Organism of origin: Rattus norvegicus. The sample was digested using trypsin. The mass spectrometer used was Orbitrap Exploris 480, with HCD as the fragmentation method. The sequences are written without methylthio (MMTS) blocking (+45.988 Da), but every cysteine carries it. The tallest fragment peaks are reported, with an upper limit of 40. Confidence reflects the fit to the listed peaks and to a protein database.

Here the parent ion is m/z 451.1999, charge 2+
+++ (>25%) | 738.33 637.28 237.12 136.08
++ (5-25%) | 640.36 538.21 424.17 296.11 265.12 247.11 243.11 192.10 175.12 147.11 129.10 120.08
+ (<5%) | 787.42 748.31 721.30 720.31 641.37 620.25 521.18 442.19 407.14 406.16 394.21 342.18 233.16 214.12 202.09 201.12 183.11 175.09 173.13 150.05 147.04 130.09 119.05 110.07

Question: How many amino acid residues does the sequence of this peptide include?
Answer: A total of 7 residues.

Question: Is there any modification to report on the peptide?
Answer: Nope.

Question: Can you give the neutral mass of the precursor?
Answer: Subtract 1.00728 from the m/z and multiply the result by 2: 900.385 Da.

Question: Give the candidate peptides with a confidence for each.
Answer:
#1 YTVNQCK [99%]

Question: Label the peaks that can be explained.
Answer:
136.08	imm Y
637.28	y5
738.33	y6
237.12	a2
538.21	y4
265.12	b2
296.11	y2
129.10	y1-H2O
247.11	b2-H2O
243.11	int NQ
147.11	y1
424.17	y3
407.14	y3-NH3
521.18	y4-NH3
342.18	int VNQ
173.13	int TV-CO
130.09	y1-NH3
620.25	y5-NH3
442.19	parent-H2O++
721.30	y6-NH3
406.16	y3-H2O
201.12	int TV
214.12	int VN
720.31	y6-H2O
183.11	int TV-H2O

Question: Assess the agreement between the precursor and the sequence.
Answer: The calculated m/z equals 451.1990; accordingly, the error equals +2.1 ppm.

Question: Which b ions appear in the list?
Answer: b2.

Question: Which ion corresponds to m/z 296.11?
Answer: The identity of the m/z 296.11 peak is y2: the last 2 residues (CK), charge 1+.